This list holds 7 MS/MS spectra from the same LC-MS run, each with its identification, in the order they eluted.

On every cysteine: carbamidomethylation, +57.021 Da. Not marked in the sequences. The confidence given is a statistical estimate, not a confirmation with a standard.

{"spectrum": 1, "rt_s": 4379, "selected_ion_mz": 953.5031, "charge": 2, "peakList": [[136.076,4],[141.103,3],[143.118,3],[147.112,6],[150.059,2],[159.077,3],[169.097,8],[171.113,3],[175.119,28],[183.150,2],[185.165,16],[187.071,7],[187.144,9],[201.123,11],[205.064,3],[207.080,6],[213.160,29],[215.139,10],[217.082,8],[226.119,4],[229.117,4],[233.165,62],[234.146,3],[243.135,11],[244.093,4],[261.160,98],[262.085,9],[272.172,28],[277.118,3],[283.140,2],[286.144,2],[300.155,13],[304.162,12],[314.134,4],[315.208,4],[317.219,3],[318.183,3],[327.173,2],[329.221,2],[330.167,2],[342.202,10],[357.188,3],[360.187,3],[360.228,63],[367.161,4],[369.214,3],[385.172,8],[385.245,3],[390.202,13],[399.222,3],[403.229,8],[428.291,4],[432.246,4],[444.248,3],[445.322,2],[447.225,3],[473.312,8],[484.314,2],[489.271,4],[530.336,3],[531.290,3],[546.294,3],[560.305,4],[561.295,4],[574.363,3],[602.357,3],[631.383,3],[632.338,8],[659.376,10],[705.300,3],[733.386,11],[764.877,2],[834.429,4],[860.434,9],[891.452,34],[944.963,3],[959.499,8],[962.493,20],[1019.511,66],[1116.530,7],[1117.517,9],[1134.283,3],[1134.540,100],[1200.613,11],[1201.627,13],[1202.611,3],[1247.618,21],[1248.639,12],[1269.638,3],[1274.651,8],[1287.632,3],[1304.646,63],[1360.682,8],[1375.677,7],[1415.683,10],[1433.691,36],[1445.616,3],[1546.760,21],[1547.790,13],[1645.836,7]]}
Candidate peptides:
  FIVLEGLDGAGTTTQVER	0.99
Marked peaks:
* 175.12 = y1
* 304.16 = y2
* 403.23 = y3
* 531.29 = y4
* 632.34 = y5
* 733.39 = y6
* 834.43 = y7
* 891.45 = y8
* 962.49 = y9
* 1019.51 = y10
* 1134.54 = y11
* 1247.62 = y12
* 1304.65 = y13
* 1433.69 = y14
* 1546.76 = y15
* 1645.84 = y16
* 261.16 = b2
* 360.23 = b3
* 473.31 = b4
* 602.36 = b5
* 659.38 = b6
* 1274.65 = b13
* 1116.53 = y11-H2O
* 1117.52 = y11-NH3
* 1287.63 = y13-NH3
* 1415.68 = y14-H2O
* 764.88 = y15-H2O(2+)
* 233.17 = a2
* 574.36 = a5
* 631.38 = a6
* 143.12 = internal GL-CO
* 159.08 = internal GT
* 171.11 = internal GL
* 185.17 = internal IV-CO
* 187.07 = internal EG
* 201.12 = internal LD-CO
* 213.16 = internal IV
* 215.14 = internal LE-CO
* 229.12 = internal LD
* 243.14 = internal LE
* 244.09 = internal DGA
* 300.16 = internal LEG
* 342.20 = internal VLE
* 399.22 = internal VLEG

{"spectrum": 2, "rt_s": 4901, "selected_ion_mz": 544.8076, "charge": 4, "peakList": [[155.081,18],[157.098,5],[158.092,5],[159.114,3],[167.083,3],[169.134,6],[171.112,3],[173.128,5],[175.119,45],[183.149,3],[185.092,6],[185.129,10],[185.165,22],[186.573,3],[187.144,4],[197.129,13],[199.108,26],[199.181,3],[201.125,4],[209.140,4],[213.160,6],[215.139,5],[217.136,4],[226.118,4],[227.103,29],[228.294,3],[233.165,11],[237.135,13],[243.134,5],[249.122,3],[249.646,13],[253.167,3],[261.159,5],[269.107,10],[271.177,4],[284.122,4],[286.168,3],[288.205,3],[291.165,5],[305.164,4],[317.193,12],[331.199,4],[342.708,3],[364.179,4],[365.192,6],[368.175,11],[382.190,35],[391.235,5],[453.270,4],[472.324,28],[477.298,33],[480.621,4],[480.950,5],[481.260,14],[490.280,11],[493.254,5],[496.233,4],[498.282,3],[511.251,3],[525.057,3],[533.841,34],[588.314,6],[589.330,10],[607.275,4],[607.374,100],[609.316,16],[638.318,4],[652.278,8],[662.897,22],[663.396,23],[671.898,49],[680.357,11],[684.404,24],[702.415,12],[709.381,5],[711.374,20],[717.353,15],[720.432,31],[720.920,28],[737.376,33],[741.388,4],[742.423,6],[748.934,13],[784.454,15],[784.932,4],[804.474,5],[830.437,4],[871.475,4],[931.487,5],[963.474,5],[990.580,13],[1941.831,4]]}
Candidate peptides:
  LMHVQAGPEFLLRPDIALR	0.99
Marked peaks:
* 175.12 = y1
* 288.21 = y2
* 472.32 = y4
* 684.40 = y6
* 342.71 = y6(2+)
* 477.30 = y8(2+)
* 533.84 = y9(2+)
* 607.37 = y10(2+)
* 671.90 = y11(2+)
* 720.43 = y12(2+)
* 480.62 = y12(3+)
* 748.93 = y13(2+)
* 784.45 = y14(2+)
* 382.19 = b3
* 481.26 = b4
* 609.32 = b5
* 305.16 = b5(2+)
* 680.36 = b6
* 737.38 = b7
* 963.47 = b9
* 498.28 = b13(3+)
* 158.09 = y1-NH3
* 271.18 = y2-NH3
* 662.90 = y11-H2O(2+)
* 364.18 = b3-H2O
* 217.14 = a2
* 709.38 = a7
* 155.08 = internal GP
* 185.13 = internal IA
* 199.11 = internal PE-CO
* 209.14 = internal HV-CO
* 226.12 = internal AGP
* 227.10 = internal PE
* 233.17 = internal FL-CO
* 237.14 = internal HV
* 261.16 = internal FL
* 269.11 = internal MH
* 284.12 = internal GPE
* 365.19 = internal HVQ
* 368.18 = internal MHV
* 496.23 = internal MHVQ
* 663.40 = y11-H2O(2+)+i

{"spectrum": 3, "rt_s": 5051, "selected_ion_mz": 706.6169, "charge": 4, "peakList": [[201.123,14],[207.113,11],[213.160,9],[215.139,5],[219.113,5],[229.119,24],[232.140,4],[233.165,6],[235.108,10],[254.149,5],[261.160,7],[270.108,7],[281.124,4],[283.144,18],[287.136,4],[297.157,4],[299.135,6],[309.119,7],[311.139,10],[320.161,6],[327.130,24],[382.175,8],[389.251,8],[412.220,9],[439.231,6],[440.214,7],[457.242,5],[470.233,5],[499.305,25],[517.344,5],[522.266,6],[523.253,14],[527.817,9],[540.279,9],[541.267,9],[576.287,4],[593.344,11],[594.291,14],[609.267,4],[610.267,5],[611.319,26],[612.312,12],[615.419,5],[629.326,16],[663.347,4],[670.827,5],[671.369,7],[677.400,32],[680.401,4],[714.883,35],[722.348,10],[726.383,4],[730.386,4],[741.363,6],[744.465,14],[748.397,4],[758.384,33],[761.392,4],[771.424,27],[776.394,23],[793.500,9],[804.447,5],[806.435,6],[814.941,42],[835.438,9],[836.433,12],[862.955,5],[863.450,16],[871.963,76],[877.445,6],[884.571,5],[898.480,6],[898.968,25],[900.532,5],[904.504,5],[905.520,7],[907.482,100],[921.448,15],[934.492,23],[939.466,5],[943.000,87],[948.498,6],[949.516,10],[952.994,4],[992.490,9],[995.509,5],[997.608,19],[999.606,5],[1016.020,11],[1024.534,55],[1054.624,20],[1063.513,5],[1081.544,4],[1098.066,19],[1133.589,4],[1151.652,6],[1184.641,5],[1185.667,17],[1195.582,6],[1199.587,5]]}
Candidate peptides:
  QGTGLTAFYAANSLSNYRDLYKTLR	0.99
Marked peaks:
* 389.25 = y3
* 517.34 = y4
* 793.50 = y6
* 671.37 = y10(2+)
* 714.88 = y11(2+)
* 771.42 = y12(2+)
* 814.94 = y13(2+)
* 871.96 = y14(2+)
* 907.48 = y15(2+)
* 943.00 = y16(2+)
* 1024.53 = y17(2+)
* 1098.07 = y18(2+)
* 1133.59 = y19(2+)
* 287.14 = b3
* 457.24 = b5
* 629.33 = b7
* 776.39 = b8
* 939.47 = b9
* 1195.58 = b12
* 806.44 = y13-NH3(2+)
* 862.96 = y14-H2O(2+)
* 863.45 = y14-NH3(2+)
* 898.48 = y15-H2O(2+)
* 898.97 = y15-NH3(2+)
* 934.49 = y16-NH3(2+)
* 1016.02 = y17-NH3(2+)
* 270.11 = b3-NH3
* 327.13 = b4-NH3
* 439.23 = b5-H2O
* 440.21 = b5-NH3
* 540.28 = b6-H2O
* 541.27 = b6-NH3
* 611.32 = b7-H2O
* 758.38 = b8-H2O
* 921.45 = b9-H2O
* 992.49 = b10-H2O
* 1063.51 = b11-H2O
* 748.40 = a8
* 201.12 = internal SL
* 207.11 = internal YA-CO
* 215.14 = internal LT
* 219.11 = internal AF
* 229.12 = internal DL
* 235.11 = internal YA
* 283.14 = internal FY-CO
* 311.14 = internal FY
* 320.16 = internal TAF
* 382.18 = internal AFY

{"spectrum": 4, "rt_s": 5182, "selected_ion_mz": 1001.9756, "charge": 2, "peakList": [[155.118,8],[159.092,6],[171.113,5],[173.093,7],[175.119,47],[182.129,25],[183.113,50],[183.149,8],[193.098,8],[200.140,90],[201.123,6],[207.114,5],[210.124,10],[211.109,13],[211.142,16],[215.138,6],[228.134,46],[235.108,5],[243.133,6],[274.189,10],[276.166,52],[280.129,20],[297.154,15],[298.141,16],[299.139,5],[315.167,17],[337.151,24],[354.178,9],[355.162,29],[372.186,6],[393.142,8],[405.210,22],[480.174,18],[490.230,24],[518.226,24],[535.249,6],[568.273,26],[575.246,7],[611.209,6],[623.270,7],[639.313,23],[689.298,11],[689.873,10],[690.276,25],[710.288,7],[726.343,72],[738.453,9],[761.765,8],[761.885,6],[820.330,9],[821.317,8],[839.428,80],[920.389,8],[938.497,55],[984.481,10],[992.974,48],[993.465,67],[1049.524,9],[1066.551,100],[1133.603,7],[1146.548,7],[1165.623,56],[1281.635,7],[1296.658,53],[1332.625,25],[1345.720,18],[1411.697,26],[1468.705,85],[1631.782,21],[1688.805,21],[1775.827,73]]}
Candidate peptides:
  QVSGYGDMVQVLSAYETR	0.90
Marked peaks:
* 175.12 = y1
* 276.17 = y2
* 405.21 = y3
* 568.27 = y4
* 639.31 = y5
* 726.34 = y6
* 839.43 = y7
* 938.50 = y8
* 1066.55 = y9
* 1165.62 = y10
* 1296.66 = y11
* 1411.70 = y12
* 1468.71 = y13
* 1631.78 = y14
* 1688.81 = y15
* 1775.83 = y16
* 228.13 = b2
* 315.17 = b3
* 372.19 = b4
* 535.25 = b5
* 1049.52 = y9-NH3
* 210.12 = b2-H2O
* 211.11 = b2-NH3
* 297.15 = b3-H2O
* 298.14 = b3-NH3
* 354.18 = b4-H2O
* 355.16 = b4-NH3
* 518.23 = b5-NH3
* 575.25 = b6-NH3
* 689.30 = b7-H2O
* 690.28 = b7-NH3
* 820.33 = b8-H2O
* 821.32 = b8-NH3
* 920.39 = b9-NH3
* 200.14 = a2
* 992.97 = prec-H2O(2+)
* 993.47 = prec-NH3(2+)
* 183.11 = internal LS-H2O
* 201.12 = internal LS
* 207.11 = internal AY-CO
* 235.11 = internal AY
* 393.14 = internal GYGD

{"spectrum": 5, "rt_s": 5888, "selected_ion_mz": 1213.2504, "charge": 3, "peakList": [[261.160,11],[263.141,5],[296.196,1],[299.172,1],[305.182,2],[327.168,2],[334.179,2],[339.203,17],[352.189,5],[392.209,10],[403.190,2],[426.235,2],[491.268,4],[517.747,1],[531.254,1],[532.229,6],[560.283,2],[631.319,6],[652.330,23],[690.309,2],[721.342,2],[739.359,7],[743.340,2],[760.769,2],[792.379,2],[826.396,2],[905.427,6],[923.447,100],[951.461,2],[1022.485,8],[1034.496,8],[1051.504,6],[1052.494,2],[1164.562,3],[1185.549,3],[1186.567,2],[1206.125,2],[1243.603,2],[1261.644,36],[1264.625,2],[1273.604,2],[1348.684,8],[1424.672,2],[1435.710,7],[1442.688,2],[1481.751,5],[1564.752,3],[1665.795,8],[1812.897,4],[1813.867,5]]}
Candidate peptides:
  FLMVSTDEVYGSLGPTGAFTESSPLQPSSPYSASK	0.99
Marked peaks:
* 305.18 = y3
* 652.33 = y6
* 739.36 = y7
* 826.40 = y8
* 923.45 = y9
* 1051.50 = y10
* 1261.64 = y12
* 631.32 = y12(2+)
* 1348.68 = y13
* 1435.71 = y14
* 1564.75 = y15
* 1665.80 = y16
* 261.16 = b2
* 491.27 = b4
* 1022.49 = b9
* 1185.55 = b10
* 1442.69 = b13
* 517.75 = y10-NH3(2+)
* 1424.67 = b13-H2O
* 263.14 = internal VY
* 327.17 = internal PTGA
* 339.20 = internal PLQ
* 426.24 = internal SPLQ

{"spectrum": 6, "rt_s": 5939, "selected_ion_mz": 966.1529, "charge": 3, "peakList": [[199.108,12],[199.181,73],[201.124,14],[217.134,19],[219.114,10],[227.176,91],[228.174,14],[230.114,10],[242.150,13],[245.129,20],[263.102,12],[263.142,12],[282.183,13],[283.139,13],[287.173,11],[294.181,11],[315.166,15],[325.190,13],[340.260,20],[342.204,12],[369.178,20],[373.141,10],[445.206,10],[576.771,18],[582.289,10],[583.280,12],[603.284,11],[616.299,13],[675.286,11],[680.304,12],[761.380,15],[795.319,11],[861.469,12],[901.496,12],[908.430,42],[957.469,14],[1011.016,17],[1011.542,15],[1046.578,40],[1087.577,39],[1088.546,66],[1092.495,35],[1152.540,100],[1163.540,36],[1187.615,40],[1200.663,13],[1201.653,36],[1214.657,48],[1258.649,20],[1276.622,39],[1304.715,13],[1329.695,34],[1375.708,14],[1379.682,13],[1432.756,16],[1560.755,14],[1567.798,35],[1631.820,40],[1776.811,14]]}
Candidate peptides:
  LLLAEFDYDGKPAPTIPFIDTM[Oxidation]QER	0.90
Marked peaks:
* 680.30 = y5
* 795.32 = y6
* 908.43 = y7
* 1152.54 = y9
* 576.77 = y9(2+)
* 227.18 = b2
* 340.26 = b3
* 1631.82 = b15
* 957.47 = y17-H2O(2+)
* 199.18 = a2

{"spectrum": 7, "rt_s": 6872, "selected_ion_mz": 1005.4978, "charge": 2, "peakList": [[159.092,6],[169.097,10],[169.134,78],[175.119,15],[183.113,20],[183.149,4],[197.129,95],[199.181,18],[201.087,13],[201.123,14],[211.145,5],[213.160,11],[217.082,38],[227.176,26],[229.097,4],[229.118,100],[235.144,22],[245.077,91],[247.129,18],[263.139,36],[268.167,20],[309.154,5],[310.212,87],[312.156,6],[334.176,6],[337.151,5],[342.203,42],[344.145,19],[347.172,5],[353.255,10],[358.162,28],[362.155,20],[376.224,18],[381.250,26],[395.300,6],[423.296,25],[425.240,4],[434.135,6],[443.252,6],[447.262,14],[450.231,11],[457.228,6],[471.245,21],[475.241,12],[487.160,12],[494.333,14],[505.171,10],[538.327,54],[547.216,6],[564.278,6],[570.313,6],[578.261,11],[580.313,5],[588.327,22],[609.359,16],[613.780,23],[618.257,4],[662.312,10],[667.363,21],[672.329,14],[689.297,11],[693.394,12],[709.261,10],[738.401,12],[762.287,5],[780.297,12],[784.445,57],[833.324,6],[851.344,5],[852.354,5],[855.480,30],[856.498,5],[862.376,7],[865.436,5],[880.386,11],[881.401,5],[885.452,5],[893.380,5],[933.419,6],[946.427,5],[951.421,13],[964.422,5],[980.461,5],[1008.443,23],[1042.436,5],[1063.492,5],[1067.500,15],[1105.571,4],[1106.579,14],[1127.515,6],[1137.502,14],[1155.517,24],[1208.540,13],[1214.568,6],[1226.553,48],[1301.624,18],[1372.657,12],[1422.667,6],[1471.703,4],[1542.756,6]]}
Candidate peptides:
  YVLASCDAAGFAPVLLDEV	0.99
Marked peaks:
* 247.13 = y2
* 362.16 = y3
* 475.24 = y4
* 588.33 = y5
* 784.45 = y7
* 855.48 = y8
* 263.14 = b2
* 376.22 = b3
* 447.26 = b4
* 880.39 = b8
* 951.42 = b9
* 1008.44 = b10
* 1155.52 = b11
* 1226.55 = b12
* 1422.67 = b14
* 229.12 = y2-H2O
* 344.15 = y3-H2O
* 457.23 = y4-H2O
* 570.31 = y5-H2O
* 862.38 = b8-H2O
* 933.42 = b9-H2O
* 1137.50 = b11-H2O
* 1208.54 = b12-H2O
* 235.14 = a2
* 1127.52 = a11
* 268.17 = internal APV
* 310.21 = internal PVL
* 342.20 = internal LLD
* 347.17 = internal AAGF
* 358.16 = internal LDE
* 381.25 = internal APVL
* 423.30 = internal PVLL
* 434.14 = internal ASCD
* 471.25 = internal LLDE
* 538.33 = internal PVLLD
* 667.36 = internal PVLLDE

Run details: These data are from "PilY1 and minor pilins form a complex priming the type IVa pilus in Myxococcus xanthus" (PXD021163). Source organism: Myxococcus xanthus DK 1622. Conditions of this sample: strain: DK1622 derivative. Proteins were cut into peptides with trypsin. Which instrument? Q Exactive.